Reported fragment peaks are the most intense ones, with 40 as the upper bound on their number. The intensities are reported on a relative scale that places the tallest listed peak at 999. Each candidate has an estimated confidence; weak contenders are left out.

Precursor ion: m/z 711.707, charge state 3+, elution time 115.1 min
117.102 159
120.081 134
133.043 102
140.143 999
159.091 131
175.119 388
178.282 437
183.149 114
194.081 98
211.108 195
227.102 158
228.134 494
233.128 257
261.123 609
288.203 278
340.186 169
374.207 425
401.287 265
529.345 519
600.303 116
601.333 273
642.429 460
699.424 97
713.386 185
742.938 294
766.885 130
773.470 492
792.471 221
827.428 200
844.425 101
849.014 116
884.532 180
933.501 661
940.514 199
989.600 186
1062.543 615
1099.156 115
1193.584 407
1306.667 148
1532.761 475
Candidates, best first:
1. VQPYLPELMEC(cam)MLQLLR (0.90)
Modified residues: carbamidomethylation on C11
Cleavages seen: 12 of 16
From protein: Importin-4 (IPO4, Q8TEX9)
Taxon: Homo sapiens
Measured neutral mass: 2132.099 Da
Stretches of unproven order: V1-Q2, P3-L5, P6-E7
Peaks accounted for:
| m/z | ion |
|---|---|
| 133.043 | immonium C(cam) |
| 175.119 | y1 |
| 211.108 | b2-NH3 |
| 227.102 | internal PE |
| 228.134 | b2 |
| 233.128 | internal PY-CO |
| 261.123 | internal PY |
| 288.203 | y2 |
| 340.186 | internal LPE |
| 374.207 | internal PYL |
| 401.287 | y3 |
| 529.345 | y4 |
| 600.303 | internal PYLPE |
| 601.333 | b5 |
| 642.429 | y5 |
| 713.386 | internal PYLPEL |
| 766.885 | y12++ |
| 773.470 | y6 |
| 827.428 | b7 |
| 933.501 | y7 |
| 940.514 | b8 |
| 1062.543 | y8 |
| 1193.584 | y9 |
| 1306.667 | y10 |
| 1532.761 | y12 |

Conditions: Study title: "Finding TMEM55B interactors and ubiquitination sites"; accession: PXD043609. The biological material was derived from Homo sapiens. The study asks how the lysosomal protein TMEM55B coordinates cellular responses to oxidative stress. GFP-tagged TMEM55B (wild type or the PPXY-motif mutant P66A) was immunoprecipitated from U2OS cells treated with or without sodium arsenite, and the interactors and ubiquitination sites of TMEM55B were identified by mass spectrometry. Conditions of this sample: strain: U2OS; material: cells; genotype: overexpression of TMEM55B-GFP; extract: GFP immunoprecipitation, gel bands. For digestion, trypsin was used. MS instrument: Orbitrap Fusion Lumos | fragmentation: HCD.